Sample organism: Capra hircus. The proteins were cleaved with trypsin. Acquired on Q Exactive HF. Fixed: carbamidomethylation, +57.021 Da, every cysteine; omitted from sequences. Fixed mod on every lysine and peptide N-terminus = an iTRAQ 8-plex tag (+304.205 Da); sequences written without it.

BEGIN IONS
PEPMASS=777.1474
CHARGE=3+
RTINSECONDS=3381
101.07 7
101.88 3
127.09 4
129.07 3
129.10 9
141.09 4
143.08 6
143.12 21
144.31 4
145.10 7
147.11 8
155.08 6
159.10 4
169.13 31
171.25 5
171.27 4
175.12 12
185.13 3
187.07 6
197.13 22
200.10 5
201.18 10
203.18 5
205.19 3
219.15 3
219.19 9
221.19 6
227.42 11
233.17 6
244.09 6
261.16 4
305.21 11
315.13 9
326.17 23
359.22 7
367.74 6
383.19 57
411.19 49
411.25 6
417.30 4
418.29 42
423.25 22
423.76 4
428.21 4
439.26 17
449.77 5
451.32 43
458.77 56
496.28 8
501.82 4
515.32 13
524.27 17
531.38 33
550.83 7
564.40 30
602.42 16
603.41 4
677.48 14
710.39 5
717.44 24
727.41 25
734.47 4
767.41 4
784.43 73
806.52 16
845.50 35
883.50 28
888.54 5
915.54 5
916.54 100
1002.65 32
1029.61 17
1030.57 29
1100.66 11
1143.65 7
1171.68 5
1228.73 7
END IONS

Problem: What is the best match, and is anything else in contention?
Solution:
#1 IIADQAIAAGVPVEIIK (99%)

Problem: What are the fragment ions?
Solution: 916.54 b6, 451.32 y1, 418.29 b1, 845.50 b5, 531.38 b2, 1002.65 y6, 564.40 y2, 717.44 b4, 326.17 internal PVE, 1029.61 b7, 439.26 internal PVEI, 806.52 y4, 602.42 b3, 677.48 y3, 1100.66 b8, 305.21 intact tag, 101.07 imm Q, 1228.73 b10, 888.54 a6, 1171.68 b9, 200.10 internal AAG, 734.47 y12-NH3^2, 501.82 y6^2, 428.21 internal IADQ